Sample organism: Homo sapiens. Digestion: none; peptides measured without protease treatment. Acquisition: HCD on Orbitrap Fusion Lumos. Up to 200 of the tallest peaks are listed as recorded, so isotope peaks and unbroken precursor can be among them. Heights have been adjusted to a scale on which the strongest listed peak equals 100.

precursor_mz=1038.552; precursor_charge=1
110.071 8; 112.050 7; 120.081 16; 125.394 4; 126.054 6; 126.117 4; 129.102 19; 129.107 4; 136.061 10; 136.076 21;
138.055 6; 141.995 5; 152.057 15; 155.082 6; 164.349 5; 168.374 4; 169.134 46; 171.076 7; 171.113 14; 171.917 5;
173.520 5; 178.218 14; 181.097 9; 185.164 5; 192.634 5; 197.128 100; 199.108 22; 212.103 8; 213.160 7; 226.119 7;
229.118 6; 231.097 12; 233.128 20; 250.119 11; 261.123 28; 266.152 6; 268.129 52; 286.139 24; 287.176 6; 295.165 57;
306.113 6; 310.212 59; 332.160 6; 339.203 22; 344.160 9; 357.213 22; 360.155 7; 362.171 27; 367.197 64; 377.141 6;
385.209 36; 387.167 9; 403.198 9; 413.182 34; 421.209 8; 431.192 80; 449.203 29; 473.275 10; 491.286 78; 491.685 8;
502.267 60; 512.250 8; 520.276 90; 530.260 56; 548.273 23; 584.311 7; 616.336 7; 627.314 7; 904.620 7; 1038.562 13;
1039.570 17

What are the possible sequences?
YPTSVPVLY
Confidence: almost certain, 99%

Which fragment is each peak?
136.08 is immonium Y | 233.13 is a2 | 261.12 is b2 | 268.13 is PTS-H2O internal | 286.14 is PTS internal | 295.17 is y2 | 310.21 is PVL internal | 362.17 is b3 | 385.21 is PTSV internal | 421.21 is a4 | 431.19 is b4-H2O | 449.20 is b4 | 473.28 is y4-H2O | 491.29 is y4 | 520.28 is a5 | 530.26 is b5-H2O | 548.27 is b5 | 627.31 is b6-H2O

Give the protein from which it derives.
Class E basic helix-loop-helix protein 40 (BHLHE40, O14503), residues 344 to 352.

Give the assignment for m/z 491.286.
m/z 491.286 corresponds to y4, i.e. the last 4 residues (PVLY), charge 1+.

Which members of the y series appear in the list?
y2 and y4.